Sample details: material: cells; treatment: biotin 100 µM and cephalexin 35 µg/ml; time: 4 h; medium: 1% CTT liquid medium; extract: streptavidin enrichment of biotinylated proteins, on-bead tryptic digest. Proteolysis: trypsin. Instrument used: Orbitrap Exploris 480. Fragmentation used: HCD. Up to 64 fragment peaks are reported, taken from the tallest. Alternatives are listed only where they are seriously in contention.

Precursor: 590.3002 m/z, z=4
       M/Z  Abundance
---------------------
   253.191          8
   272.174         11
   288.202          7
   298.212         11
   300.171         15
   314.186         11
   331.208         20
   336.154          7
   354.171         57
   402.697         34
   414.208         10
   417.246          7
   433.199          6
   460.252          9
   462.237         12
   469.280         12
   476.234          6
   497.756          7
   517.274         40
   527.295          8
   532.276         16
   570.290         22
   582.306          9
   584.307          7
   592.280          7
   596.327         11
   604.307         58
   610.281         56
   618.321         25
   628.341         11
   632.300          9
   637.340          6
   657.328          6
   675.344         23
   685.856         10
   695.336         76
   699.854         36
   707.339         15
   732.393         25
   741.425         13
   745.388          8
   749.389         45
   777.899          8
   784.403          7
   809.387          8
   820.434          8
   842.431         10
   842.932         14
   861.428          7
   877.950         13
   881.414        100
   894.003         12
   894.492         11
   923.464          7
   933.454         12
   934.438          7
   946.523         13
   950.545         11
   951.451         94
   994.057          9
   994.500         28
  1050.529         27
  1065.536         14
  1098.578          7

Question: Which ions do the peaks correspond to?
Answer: {"y3 +GVR": 331.208, "y4 +E": 460.252, "y5 +G": 517.274, "y6 +S": 604.307, "y7 +A": 675.344, "y8 +W": 861.428, "y14++": 809.387, "b3 +RQE": 414.208, "b4 +L": 527.295, "b5 +T": 628.341, "b6 +L": 741.425, "b9 +LED": 1098.578, "b10++ +H": 618.321, "b11++ +Y": 699.854, "b12++ +V": 749.389, "b13++ +W": 842.431, "b14++ +A": 877.950, "y3-NH3": 314.186, "y7-H2O": 657.328, "b13++ 13C": 842.932}

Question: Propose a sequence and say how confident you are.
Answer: RQELTLLEDHYVWASGEGVR, probability 99%
Another precursor seems to contribute: LAIWYDELR [z=2] - y2 288.202, b3 298.212, y3 417.246, y4 532.276, y5 695.336, y6 881.414, y7 994.500, y8 1065.536